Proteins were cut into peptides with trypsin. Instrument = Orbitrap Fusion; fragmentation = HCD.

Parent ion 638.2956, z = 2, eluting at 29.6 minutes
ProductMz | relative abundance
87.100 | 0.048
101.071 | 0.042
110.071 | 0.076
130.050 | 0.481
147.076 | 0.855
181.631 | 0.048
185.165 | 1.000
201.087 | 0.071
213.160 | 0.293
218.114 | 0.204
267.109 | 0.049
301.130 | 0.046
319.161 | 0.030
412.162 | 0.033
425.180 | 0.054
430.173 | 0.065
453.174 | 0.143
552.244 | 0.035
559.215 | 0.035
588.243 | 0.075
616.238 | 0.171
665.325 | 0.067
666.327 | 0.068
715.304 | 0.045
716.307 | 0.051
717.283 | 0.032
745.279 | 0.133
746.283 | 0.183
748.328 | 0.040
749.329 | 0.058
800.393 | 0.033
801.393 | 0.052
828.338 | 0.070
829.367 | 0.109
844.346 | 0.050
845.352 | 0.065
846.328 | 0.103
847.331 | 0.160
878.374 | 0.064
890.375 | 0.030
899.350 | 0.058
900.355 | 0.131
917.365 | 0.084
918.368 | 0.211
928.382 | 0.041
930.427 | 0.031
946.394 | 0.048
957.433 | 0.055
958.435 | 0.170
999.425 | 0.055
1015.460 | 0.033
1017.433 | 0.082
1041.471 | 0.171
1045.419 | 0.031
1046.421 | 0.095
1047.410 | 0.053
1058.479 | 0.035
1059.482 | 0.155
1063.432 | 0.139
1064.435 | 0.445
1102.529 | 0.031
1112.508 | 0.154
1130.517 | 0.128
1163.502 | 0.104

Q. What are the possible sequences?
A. IVGEEHYETAQ [high]

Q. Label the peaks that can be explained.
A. 101.071 imm Q, 110.071 imm H, 130.050 y1-NH3, 147.076 y1, 185.165 a2, 201.087 y2-NH3, 213.160 b2, 218.114 y2, 267.109 int. EH, 301.130 int. HY, 319.161 y3, 412.162 int. EHY-H2O, 430.173 int. EHY, 453.174 int. GEEH, 559.215 int. EEHY, 665.325 b6, 748.328 y6, 957.433 b8, 1045.419 y9-H2O, 1058.479 b9, 1063.432 y9

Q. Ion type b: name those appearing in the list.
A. b2, b6, b8 and b9.

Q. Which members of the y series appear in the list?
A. y1, y2, y3, y6 and y9.

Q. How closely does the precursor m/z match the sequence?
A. Compared with the calculated m/z (638.2962), the error amounts to -1.0 ppm.

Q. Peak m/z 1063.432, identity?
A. The peak at m/z 1063.432 comes from y9, that is, the last 9 residues (GEEHYETAQ), charge 1+.